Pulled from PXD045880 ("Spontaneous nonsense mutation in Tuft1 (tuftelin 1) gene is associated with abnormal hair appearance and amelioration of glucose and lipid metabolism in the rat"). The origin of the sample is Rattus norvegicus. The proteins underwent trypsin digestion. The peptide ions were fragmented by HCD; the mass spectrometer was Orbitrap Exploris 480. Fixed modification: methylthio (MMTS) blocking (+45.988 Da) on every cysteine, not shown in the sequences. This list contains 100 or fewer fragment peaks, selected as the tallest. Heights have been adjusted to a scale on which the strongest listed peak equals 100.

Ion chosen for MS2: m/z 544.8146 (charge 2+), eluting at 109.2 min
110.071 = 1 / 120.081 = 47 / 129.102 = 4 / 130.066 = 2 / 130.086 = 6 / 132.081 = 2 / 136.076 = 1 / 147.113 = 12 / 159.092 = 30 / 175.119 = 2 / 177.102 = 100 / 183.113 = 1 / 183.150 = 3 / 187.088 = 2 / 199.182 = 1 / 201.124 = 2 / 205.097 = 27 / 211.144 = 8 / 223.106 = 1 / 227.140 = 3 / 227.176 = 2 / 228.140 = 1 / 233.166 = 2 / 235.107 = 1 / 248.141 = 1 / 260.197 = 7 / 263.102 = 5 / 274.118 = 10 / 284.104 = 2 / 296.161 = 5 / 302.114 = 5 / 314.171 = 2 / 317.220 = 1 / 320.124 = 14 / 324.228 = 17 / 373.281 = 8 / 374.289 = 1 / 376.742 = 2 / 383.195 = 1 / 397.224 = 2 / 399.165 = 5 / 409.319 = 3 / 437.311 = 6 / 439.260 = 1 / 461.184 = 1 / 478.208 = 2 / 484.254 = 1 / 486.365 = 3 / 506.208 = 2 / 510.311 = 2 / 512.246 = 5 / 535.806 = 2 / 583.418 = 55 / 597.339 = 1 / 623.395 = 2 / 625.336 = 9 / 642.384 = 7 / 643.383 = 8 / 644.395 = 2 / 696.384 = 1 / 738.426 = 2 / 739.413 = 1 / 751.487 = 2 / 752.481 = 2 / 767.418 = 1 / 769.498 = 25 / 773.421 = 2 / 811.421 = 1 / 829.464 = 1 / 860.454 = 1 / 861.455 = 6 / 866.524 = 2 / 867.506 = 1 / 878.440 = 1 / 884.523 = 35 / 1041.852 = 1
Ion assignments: y1 147.113, y2 260.197, y3 373.281, y4 486.365, y5 583.418, y6 769.498, y7 884.523, b2 205.097, b3 320.124, b4 506.208, y1-H2O 129.102, y1-NH3 130.086, y6-NH3++ 376.742, y7-NH3 867.506, b2-H2O 187.088, b3-H2O 302.114, b7-H2O 811.421, a2 177.102, a4 478.208, parent-H2O++ 535.806, internal PL-CO 183.150, internal LL-CO 199.182, internal PL 211.144, internal LL 227.176, internal FD-CO 235.107, internal FD 263.102, internal PLL 324.228, internal WPL 397.224, internal DWP 399.165, internal PLLI 437.311, internal WPLL 510.311, imm. F 120.081, imm. W 159.092
Proposed peptide: GFDWPLLIK
Probability correct: 0.99
Other contenders: -
PTMs: none
Matched intensity: 80%
Bond coverage: 7 of 8
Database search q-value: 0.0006
Neutral mass: 1087.615 Da
Stretches of unproven order: G1-F2